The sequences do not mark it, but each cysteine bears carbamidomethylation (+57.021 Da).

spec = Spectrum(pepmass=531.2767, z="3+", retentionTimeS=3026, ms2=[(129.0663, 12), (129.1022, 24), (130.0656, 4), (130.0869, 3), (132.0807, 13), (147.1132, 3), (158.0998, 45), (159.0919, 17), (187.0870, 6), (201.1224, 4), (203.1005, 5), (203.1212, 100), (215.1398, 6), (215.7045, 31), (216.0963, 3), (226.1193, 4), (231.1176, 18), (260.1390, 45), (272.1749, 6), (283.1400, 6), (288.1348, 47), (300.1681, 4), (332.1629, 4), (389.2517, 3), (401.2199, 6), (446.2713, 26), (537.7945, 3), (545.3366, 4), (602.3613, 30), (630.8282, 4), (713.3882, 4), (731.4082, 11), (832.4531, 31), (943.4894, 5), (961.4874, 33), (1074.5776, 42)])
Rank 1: MVTWLETEGVGNKK
ID confidence: confident
Modified residues: none
Intensity explained: 78%
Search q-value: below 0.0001
Source protein: Leucine--tRNA ligase (leuS, Q8DS85)
Location: 396-409
Measured neutral mass: 1590.808 Da
Assignments: 203.1212 -> a2 | 288.1348 -> internal-TW | 260.1390 -> internal-TW-28 | 1074.5776 -> y10 | 961.4874 -> y9 | 832.4531 -> y8 | 602.3613 -> y6 | 446.2713 -> y4 | 129.1022 -> y1-18 | 231.1176 -> b2 | 159.0919 -> W immonium | 731.4082 -> y7 | 272.1749 -> internal-WL-28 | 401.2199 -> internal-TWL | 943.4894 -> y9-18 | 300.1681 -> internal-WL | 630.8282 -> y11^2 | 713.3882 -> y7-18 | 545.3366 -> y5 | 332.1629 -> b3 | 201.1224 -> internal-VT | 389.2517 -> y3 | 537.7945 -> y10^2 | 147.1132 -> y1 | 130.0869 -> y1-17

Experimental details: The sample originates from Streptococcus mutans serotype C. The sample: material: cytoplasmic membrane; medium: Terleckyj defined medium; genotype: sfp deletion. The digest was prepared with trypsin. Source instrument: Q Exactive HF.